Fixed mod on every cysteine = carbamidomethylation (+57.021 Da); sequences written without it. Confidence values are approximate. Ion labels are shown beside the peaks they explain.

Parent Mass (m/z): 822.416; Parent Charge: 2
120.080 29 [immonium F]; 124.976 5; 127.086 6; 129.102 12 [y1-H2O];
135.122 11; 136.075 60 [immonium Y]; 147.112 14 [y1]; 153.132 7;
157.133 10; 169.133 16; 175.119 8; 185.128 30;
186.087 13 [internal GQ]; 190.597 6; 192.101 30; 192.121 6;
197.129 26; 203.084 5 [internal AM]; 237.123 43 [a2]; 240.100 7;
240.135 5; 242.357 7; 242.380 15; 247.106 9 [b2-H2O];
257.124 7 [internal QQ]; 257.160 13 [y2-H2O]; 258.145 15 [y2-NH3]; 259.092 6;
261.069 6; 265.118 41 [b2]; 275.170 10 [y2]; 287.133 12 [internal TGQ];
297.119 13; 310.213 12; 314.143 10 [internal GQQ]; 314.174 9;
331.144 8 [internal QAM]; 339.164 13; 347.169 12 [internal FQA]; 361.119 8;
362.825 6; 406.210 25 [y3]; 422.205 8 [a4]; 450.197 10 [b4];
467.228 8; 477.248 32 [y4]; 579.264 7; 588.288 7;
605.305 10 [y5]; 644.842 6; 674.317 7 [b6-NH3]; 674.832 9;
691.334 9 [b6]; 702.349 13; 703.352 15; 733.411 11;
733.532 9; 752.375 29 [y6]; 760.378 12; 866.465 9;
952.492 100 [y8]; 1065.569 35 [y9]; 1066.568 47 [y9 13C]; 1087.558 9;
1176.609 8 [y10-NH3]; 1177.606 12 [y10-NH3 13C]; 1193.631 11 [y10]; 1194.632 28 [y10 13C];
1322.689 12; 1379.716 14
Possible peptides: {"YTGQQISLFQAMQK at M+1": "probable"}
Modified residues: none | Bonds covered: 10 of 13 | Residues whose order the peaks leave open: Y1-T2, G3-Q4, S7-L8

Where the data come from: Species of origin: Homo sapiens. The fragmentation method was HCD.